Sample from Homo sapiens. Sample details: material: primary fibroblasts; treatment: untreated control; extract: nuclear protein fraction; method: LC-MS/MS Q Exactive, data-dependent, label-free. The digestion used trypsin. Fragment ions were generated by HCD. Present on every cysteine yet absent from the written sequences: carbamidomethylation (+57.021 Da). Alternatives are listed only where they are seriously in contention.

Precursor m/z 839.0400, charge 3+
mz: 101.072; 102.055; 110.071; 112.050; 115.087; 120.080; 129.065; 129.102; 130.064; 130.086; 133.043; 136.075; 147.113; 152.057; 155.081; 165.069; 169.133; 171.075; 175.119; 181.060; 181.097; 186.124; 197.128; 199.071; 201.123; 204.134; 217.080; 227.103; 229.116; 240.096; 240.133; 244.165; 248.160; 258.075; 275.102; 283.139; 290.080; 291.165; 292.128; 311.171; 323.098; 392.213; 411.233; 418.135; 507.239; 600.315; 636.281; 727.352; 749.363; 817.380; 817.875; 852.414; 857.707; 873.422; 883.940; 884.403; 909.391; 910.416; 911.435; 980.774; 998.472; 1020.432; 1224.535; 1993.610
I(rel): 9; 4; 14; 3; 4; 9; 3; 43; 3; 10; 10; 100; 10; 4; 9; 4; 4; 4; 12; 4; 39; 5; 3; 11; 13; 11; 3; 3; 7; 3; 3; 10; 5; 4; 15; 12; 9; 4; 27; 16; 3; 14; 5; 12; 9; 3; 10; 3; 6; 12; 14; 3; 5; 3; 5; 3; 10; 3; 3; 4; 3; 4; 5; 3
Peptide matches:
1) YQTACEQPGQKWQCIEDTSGK picked at isotope +1	85%
Mods: only the fixed ones
Monoisotopic mass: 2513.0951 Da
Share of listed intensity explained: 58%
Backbone bonds with an ion: 10 of 20
From protein: Extracellular sulfatase Sulf-1 (SULF1, Q8IWU6)
Position in protein: 450-470
Order not shown by the fragments: Y1-Q2, T3-Q7, P8-Q13
Labelled peaks: immonium Y at 136.075 | y(1)-H2O at 129.102 | b(2) at 292.128 | b(2)-NH3 at 275.102 | y(14)^2 M+1 at 817.875 | y(4) at 392.213 | y(14)^2 at 817.380 | internal-CEQ at 418.135 | internal-QPG at 283.139 | y(2) at 204.134 | y(1)-NH3 at 130.086 | y(1) at 147.113 | immonium C(cam) at 133.043 | y(6) at 636.281 | y(8) at 909.391 | immonium Q at 101.072 | y(5) at 507.239 | y(7) at 749.363 | y(2)-H2O at 186.124 | internal-PGQK at 411.233 | y(9)-NH3 at 1020.432 | y(3) at 291.165 | immonium E at 102.055